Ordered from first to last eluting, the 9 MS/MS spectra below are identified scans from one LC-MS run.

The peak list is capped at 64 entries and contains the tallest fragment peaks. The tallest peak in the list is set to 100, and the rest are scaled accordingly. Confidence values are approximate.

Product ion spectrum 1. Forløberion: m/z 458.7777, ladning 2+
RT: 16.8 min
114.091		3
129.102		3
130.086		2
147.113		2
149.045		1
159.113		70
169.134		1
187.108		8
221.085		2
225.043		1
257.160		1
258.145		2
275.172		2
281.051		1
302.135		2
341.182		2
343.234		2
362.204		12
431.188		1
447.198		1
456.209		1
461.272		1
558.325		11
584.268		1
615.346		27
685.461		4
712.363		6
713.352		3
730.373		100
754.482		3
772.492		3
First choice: GSSPTVLKK
Match probability: 90%
Alternatives: LNTLISQK (confidence 5%)
Different peptides fit this precursor.
Modifications: none; Chemical formula: C40H73N11O13; Backbone bonds with an ion: 3 of 8
Fragment matches (first sequence): 685.461 [y6] | 772.492 [y7] | 129.102 [y1-H2O] | 754.482 [y7-H2O] | 343.234 [y6++] | 147.113 [y1] | 130.086 [y1-NH3]
Probable second peptide in the scan: SVDGPVSQK, 2+, precursor 458.74. Ions: 187.108 [b2] | 275.172 [y2] | 302.135 [b3] | 362.204 [y3] | 456.209 [b5] | 461.272 [y4] | 558.325 [y5] | 615.346 [y6] | 730.373 [y7]

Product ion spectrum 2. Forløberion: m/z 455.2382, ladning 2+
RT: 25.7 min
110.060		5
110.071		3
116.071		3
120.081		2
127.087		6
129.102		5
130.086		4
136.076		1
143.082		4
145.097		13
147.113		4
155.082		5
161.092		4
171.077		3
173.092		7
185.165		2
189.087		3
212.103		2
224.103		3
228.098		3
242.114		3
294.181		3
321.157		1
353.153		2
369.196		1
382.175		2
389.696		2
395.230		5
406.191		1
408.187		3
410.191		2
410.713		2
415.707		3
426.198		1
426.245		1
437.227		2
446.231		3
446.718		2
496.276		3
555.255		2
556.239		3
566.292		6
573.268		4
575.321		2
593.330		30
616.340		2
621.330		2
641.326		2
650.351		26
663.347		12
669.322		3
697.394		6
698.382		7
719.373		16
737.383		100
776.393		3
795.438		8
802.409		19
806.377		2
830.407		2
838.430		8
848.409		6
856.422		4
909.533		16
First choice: ATSGPTTFK
Match probability: 99%
Alternatives: none found
Modifications: none; Chemical formula: C40H64N10O14; Backbone bonds with an ion: 8 of 8
Fragment matches: 737.383 [y7] | 593.330 [y5] | 650.351 [y6] | 719.373 [y7-H2O] | 145.097 [a2] | 838.430 [y8] | 173.092 [b2] | 155.082 [b2-H2O] | 395.230 [y3] | 129.102 [y1-H2O] | 130.086 [y1-NH3] | 147.113 [y1] | 161.092 [TS-CO internal] | 294.181 [y2] | 242.114 [b3-H2O] | 189.087 [TS internal] | 446.231 [precursor-H2O++] | 496.276 [y4] | 171.077 [TS-H2O internal] | 120.081 [Imm-F] | 575.321 [y5-H2O] | 410.713 [y8-H2O++] | 369.196 [y7++]

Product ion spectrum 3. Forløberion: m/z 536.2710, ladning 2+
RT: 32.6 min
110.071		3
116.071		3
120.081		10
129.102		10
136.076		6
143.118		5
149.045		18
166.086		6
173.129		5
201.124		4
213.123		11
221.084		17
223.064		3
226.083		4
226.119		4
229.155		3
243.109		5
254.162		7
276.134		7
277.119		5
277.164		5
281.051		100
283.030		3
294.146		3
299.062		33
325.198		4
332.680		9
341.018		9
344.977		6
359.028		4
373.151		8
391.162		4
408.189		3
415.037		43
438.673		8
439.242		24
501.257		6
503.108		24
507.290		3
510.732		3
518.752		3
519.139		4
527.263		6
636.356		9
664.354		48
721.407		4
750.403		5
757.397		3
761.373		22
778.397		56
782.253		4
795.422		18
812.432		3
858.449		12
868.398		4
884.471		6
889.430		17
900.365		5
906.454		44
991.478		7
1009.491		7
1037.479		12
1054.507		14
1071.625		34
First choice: RPAGGPQNQF
Match probability: 99%
Alternatives: none found
Modifications: none; Chemical formula: C46H70N16O14; Backbone bonds with an ion: 6 of 9
Fragment matches: 778.397 [b8] | 664.354 [b7] | 906.454 [b9] | 439.242 [b5] | 761.373 [b8-NH3] | 889.430 [b9-NH3] | 120.081 [Imm-F] | 332.680 [b7++] | 636.356 [a7] | 254.162 [b2] | 276.134 [y2-H2O] | 166.086 [y1] | 527.263 [precursor-H2O++] | 277.119 [y2-NH3] | 750.403 [a8] | 325.198 [b3] | 226.119 [PAG internal] | 391.162 [y3-NH3] | 408.189 [y3] | 294.146 [y2]

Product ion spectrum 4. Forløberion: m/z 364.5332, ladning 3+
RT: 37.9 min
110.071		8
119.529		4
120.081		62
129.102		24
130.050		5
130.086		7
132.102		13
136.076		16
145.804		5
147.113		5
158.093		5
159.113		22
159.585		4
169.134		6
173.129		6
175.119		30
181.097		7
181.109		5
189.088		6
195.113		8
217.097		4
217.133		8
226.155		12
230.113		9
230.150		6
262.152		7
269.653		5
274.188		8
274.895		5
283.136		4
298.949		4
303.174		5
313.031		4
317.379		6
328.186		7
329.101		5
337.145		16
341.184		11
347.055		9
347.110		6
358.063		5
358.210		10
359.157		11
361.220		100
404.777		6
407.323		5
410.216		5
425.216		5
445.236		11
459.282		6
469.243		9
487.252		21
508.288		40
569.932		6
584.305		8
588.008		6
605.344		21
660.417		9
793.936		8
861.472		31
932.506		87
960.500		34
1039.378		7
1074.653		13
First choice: KTQEPFSVR
Match probability: 99%
Alternatives: none found
Modifications: none; Chemical formula: C48H78N14O15; Backbone bonds with an ion: 7 of 8
Fragment matches: 361.220 [y3] | 120.081 [Imm-F] | 508.288 [y4] | 175.119 [y1] | 605.344 [y5] | 487.252 [b4] | 341.184 [b3-NH3] | 359.157 [TQE internal] | 358.210 [b3] | 469.243 [b4-H2O] | 584.305 [b5] | 274.188 [y2] | 230.150 [b2] | 158.093 [y1-NH3] | 303.174 [y5++]

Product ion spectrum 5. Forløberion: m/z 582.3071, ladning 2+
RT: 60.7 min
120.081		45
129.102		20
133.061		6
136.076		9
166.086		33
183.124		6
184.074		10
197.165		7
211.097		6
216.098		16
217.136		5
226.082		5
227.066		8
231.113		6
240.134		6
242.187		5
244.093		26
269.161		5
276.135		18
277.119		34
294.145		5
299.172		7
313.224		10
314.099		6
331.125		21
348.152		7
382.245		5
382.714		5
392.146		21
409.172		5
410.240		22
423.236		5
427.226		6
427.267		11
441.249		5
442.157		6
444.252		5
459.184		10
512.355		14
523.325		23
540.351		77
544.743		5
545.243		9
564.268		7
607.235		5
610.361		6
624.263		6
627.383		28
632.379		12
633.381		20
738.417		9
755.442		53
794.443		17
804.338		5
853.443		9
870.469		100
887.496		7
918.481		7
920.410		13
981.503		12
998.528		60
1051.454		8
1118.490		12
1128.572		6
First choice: KLANISQDQF
Match probability: 99%
Alternatives: none found
Modifications: none; Chemical formula: C51H82N14O17; Backbone bonds with an ion: 8 of 9
Fragment matches: 870.469 [b8] | 540.351 [b5] | 998.528 [b9] | 755.442 [b7] | 120.081 [Imm-F] | 277.119 [y2-NH3] | 166.086 [y1] | 627.383 [b6] | 244.093 [QD internal] | 523.325 [b5-NH3] | 410.240 [b4-NH3] | 392.146 [y3-NH3] | 331.125 [SQD internal] | 276.135 [y2-H2O] | 216.098 [SQ internal] | 512.355 [a5] | 981.503 [b9-NH3] | 427.267 [b4] | 313.224 [b3] | 459.184 [SQDQ internal] | 738.417 [b7-NH3] | 853.443 [b8-NH3] | 299.172 [LAN internal] | 427.226 [b8-NH3++] | 624.263 [y5] | 610.361 [b6-NH3] | 409.172 [y3] | 242.187 [b2] | 294.145 [y2] | 607.235 [y5-NH3]

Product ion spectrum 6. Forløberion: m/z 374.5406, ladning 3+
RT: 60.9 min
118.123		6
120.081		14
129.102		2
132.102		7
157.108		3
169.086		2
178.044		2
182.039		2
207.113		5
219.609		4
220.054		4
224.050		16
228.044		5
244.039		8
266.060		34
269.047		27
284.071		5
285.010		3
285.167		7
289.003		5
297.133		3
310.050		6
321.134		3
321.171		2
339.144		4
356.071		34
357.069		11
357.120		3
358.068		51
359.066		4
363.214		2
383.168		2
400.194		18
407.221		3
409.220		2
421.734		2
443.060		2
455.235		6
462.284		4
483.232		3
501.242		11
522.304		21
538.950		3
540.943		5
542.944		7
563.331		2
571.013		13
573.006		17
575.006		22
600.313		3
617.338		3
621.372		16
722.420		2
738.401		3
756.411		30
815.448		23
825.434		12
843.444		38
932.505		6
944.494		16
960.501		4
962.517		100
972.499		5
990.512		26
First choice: RQDTVRSFL
Match probability: 99%
Alternatives: none found
Modifications: none; Chemical formula: C48H80N16O15; Backbone bonds with an ion: 7 of 8
Fragment matches: 962.517 [a8] | 843.444 [b7] | 756.411 [b6] | 990.512 [b8] | 815.448 [a7] | 522.304 [y4] | 400.194 [b3] | 621.372 [y5] | 120.081 [Imm-F] | 825.434 [b7-H2O] | 501.242 [b4] | 285.167 [b2] | 132.102 [y1] | 972.499 [b8-H2O] | 483.232 [b4-H2O] | 738.401 [b6-H2O] | 600.313 [b5] | 383.168 [b3-NH3] | 722.420 [y6]

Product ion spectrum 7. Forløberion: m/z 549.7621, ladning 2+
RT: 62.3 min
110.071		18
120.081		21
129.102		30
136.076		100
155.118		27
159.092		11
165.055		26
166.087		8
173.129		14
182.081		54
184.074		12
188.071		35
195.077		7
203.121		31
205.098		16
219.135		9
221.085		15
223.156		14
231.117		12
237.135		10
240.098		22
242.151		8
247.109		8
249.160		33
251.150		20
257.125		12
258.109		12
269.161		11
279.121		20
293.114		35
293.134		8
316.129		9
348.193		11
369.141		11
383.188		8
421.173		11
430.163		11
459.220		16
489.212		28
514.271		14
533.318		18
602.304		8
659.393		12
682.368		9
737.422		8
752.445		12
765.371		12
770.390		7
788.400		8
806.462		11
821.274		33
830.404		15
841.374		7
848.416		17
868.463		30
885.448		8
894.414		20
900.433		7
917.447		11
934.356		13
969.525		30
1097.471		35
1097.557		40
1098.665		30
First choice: VMTSLQQEY
Match probability: 90%
Alternatives: none found
Modifications: none; Chemical formula: C47H75N11O17S; Backbone bonds with an ion: 3 of 8
Fragment matches: 136.076 [Imm-Y] | 182.081 [y1] | 293.114 [y2-H2O] | 203.121 [a2] | 514.271 [b5-H2O] | 231.117 [b2] | 421.173 [y3-H2O] | 917.447 [b8] | 788.400 [b7] | 770.390 [b7-H2O]

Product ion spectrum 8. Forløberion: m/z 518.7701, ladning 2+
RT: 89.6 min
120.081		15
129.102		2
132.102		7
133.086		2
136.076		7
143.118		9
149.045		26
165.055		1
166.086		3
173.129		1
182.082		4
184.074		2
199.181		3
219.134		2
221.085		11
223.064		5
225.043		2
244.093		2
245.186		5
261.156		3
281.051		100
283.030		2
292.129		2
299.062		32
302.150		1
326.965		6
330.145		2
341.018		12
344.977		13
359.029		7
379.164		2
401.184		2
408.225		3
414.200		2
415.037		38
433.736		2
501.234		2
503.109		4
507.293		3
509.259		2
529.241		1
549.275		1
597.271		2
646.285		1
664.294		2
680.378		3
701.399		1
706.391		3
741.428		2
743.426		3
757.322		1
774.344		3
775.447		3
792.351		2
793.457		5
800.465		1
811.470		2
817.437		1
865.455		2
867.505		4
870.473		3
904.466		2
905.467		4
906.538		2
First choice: GIDQSYQLL
Match probability: 90%
Alternatives: none found
Modifications: none; Chemical formula: C46H73N11O16; Backbone bonds with an ion: 5 of 8
Fragment matches: 143.118 [a2] | 132.102 [y1] | 136.076 [Imm-Y] | 245.186 [y2] | 774.344 [b7-H2O] | 664.294 [b6] | 792.351 [b7] | 501.234 [b5] | 414.200 [b4] | 646.285 [b6-H2O]

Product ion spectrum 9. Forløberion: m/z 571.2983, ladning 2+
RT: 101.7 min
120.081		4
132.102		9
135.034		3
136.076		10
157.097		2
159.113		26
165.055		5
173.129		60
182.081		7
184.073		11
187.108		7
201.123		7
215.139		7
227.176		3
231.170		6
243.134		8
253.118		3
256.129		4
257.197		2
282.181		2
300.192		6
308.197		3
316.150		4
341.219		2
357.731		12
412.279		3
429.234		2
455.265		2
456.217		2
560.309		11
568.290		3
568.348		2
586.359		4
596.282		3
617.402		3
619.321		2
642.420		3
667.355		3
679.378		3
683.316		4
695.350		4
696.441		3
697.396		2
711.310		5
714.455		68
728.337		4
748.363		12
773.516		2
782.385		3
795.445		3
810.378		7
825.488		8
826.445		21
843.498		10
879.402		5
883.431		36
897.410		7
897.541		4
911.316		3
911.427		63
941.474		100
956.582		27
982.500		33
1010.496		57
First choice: SIDFREYVI
Match probability: 99%
Alternatives: none found
Modifications: none; Chemical formula: C53H80N12O16; Backbone bonds with an ion: 7 of 8
Fragment matches: 941.474 [y7] | 911.427 [b7] | 173.129 [a2] | 1010.496 [b8] | 883.431 [a7] | 982.500 [a8] | 826.445 [y6] | 748.363 [b6] | 136.076 [Imm-Y] | 132.102 [y1] | 201.123 [b2] | 231.170 [y2] | 120.081 [Imm-F] | 316.150 [b3] | 596.282 [FREY internal] | 679.378 [y5] | 619.321 [b5] | 456.217 [b7++]

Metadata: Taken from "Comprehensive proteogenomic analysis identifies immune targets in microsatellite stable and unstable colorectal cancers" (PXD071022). In terms of species, the sample is from Homo sapiens. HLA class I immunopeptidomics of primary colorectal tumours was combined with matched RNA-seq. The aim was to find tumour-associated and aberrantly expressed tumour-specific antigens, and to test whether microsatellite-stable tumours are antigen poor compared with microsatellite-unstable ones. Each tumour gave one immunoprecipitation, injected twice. The peptides under study were measured in the absence of a protease digestion step. Recorded on Orbitrap Ascend.